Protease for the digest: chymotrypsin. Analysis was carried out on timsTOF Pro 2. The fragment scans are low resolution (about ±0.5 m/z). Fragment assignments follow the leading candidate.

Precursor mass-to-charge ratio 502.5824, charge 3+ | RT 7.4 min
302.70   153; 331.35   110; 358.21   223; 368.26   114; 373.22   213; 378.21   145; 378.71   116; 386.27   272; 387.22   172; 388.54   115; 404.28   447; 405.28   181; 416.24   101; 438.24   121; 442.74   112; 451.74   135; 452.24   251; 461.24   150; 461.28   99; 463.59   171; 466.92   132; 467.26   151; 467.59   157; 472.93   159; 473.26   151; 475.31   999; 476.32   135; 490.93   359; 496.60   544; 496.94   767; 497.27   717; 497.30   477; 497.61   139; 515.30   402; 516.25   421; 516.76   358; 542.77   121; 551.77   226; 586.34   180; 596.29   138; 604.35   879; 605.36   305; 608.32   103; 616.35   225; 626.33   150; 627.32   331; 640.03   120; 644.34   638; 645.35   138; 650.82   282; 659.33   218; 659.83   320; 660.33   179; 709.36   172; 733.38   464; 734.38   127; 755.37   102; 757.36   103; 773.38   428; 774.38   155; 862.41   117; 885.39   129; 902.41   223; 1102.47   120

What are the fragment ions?
404.28 is y4, 475.31 is y5 +A, 604.35 is y6 +E, 302.70 is y6++, 733.38 is y7 +E, 862.41 is y8 +E, 386.27 is b3 +KKE, 515.30 is b4 +E, 644.34 is b5 +E, 773.38 is b6 +E, 902.41 is b7 +E, 451.74 is b7++, 516.25 is b8++ +E, 1102.47 is b9 +A, 659.33 is b11++ +SK, 626.33 is b5-H2O, 627.32 is b5-NH3, 755.37 is b6-H2O, 378.21 is b6-H2O++, 442.74 is b7-H2O++, 542.77 is b9-H2O++, 358.21 is a3 or y7-H2O++, 368.26 is b3-H2O or b9+++, 551.77 is b9++ or y10-H2O++, 586.34 is b10-H2O++ or y6-H2O, 616.35 is a5 or y11-H2O++, 476.32 is y5 13C, 605.36 is y6 13C, 645.35 is b5 13C, 734.38 is y7 13C, 774.38 is b6 13C

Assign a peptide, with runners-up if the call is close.
KKEEEEEEASKVA
Posterior probability: 99%

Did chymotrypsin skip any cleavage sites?
None.

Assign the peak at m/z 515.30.
m/z 515.30 is assigned as b4, that is, the first 4 residues (KKEE), charge 1+.